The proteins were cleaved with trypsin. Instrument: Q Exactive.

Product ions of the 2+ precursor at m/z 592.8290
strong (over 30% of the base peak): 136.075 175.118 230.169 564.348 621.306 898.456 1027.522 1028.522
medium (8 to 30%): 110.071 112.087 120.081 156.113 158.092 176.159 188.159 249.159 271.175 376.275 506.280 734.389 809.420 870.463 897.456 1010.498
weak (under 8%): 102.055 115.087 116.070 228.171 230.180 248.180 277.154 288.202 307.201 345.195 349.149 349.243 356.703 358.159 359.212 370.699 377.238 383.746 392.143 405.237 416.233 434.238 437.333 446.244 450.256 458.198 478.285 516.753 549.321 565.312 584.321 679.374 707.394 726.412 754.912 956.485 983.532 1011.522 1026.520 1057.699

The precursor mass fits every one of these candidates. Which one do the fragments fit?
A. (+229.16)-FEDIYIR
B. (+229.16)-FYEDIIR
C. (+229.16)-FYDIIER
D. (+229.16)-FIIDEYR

Answer: A
Count of matched b and y ions: 9 for A, 4 for B, 2 for C and 2 for D.

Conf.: 0.95
Interpreted peaks:
ion	m/z
imm(E)	102.055
imm(R-NH3)	112.087
imm(F)	120.081
imm(Y)	136.075
y1-NH3	158.092
y1	175.118
intact tag	230.169
IY-CO internal	249.159
y2-NH3	271.175
IY internal	277.154
y2	288.202
a1	349.243
EDI internal	358.159
b1	377.238
y3-NH3	434.238
a2	478.285
b2	506.280
y4	564.348
b3	621.306
y5	679.374
b4	734.389
b5	897.456